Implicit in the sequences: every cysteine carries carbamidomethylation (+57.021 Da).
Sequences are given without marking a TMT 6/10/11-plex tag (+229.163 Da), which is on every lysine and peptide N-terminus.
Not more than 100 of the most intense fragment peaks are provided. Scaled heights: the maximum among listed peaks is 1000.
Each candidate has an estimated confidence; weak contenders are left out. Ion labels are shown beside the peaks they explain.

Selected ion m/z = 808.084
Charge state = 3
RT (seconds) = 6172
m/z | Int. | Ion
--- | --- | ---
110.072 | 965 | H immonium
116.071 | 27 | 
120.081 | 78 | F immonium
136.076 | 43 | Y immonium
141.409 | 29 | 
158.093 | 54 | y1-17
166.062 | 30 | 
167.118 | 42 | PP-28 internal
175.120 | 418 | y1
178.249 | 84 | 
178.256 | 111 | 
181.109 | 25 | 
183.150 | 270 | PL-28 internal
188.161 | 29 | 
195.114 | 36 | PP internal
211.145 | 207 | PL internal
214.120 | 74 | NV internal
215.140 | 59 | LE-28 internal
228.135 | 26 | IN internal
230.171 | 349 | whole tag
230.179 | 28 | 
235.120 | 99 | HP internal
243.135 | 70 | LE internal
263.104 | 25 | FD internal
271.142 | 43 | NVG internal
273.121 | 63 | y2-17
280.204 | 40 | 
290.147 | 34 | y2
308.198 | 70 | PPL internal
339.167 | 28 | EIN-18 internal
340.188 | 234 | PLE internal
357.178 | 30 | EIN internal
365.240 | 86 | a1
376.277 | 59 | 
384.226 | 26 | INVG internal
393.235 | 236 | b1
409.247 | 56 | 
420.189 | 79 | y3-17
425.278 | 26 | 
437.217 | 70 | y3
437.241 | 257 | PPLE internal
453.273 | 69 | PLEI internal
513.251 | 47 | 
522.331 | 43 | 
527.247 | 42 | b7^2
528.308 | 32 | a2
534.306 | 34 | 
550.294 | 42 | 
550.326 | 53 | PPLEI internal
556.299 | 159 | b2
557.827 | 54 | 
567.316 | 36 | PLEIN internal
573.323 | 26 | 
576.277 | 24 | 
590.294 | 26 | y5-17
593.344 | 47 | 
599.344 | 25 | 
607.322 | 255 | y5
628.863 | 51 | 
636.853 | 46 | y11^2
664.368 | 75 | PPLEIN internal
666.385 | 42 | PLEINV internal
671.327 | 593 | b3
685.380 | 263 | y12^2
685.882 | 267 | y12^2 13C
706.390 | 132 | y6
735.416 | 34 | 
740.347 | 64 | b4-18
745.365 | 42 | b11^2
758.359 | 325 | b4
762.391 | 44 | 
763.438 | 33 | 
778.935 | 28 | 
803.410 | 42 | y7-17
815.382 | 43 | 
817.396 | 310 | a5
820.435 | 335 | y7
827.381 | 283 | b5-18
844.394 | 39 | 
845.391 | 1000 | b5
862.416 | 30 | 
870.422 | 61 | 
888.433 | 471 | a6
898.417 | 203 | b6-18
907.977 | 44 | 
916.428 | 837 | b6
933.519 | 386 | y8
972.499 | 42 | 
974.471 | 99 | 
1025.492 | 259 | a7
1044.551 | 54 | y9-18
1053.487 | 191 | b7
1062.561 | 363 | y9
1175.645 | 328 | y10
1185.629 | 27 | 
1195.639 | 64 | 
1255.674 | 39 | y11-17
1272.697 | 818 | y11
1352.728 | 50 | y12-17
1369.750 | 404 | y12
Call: YYDSSAHPPLEINVGIFDR, very high
PTMs: only the fixed ones; Formula: C108[13C]4H165N26[15N]O33; Intensity explained: 89%; Bonds covered: 17 of 18; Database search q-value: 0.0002; Taxon: Desulfitobacterium hafniense; Observed mass: 2421.230 Da; Stretches of unproven order: G15-I16

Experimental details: The sample was taken from Desulfitobacterium hafniense DCB-2. Recorded for this sample: strain: DCB-2; material: cells; extract: OFF-Gel peptide fraction; fraction: 02. The proteins underwent trypsin digestion. Instrument: Orbitrap Fusion Lumos; fragmentation: HCD.